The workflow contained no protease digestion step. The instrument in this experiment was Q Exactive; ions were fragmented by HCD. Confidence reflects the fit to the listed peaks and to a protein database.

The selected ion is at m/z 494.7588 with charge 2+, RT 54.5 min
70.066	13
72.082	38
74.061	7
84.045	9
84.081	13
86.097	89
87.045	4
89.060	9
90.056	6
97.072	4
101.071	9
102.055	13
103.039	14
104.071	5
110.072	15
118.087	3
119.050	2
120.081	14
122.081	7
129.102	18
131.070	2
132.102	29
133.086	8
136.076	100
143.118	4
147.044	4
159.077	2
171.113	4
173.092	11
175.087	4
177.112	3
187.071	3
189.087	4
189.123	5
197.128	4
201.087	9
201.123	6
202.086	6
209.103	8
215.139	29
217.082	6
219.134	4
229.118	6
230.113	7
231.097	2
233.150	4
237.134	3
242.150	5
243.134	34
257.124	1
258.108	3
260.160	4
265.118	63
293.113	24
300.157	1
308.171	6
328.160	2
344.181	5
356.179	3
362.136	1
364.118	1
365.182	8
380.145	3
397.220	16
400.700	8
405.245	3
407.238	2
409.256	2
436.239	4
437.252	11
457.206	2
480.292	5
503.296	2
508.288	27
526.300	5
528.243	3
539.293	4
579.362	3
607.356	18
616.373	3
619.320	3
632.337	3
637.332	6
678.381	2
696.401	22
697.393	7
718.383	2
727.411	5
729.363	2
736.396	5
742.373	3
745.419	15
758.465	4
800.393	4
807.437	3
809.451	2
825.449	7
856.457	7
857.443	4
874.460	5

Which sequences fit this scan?
- YESLVHAVA (prob. 99%)

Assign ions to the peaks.
90.056 → y1+
189.123 → y2+
260.160 → y3+
397.220 → y4+
696.401 → y7+
825.449 → y8+
293.113 → b2+
380.145 → b3+
729.363 → b6+
365.182 → b6++
800.393 → b7+
400.700 → b7++
171.113 → y2-H2O+
242.150 → y3-H2O+
807.437 → y8-H2O+
362.136 → b3-H2O+
356.179 → b6-H2O++
265.118 → a2+
189.087 → internal ES-CO
201.123 → internal SL
209.103 → internal HA
217.082 → internal ES
237.134 → internal VH
308.171 → internal VHA
407.238 → internal VHAV
437.252 → internal SLVH
72.082 → Imm-V
84.045 → Imm-E-H2O
86.097 → Imm-L/I
102.055 → Imm-E
110.072 → Imm-H
136.076 → Imm-Y

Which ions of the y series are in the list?
y1, y2, y3, y4, y7 and y8.

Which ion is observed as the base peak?
The peak at m/z 136.076 is assigned to Imm-Y, which represents the immonium ion of tyrosine.

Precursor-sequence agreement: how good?
A theoretical m/z of 494.7585 puts the error at +0.5 ppm.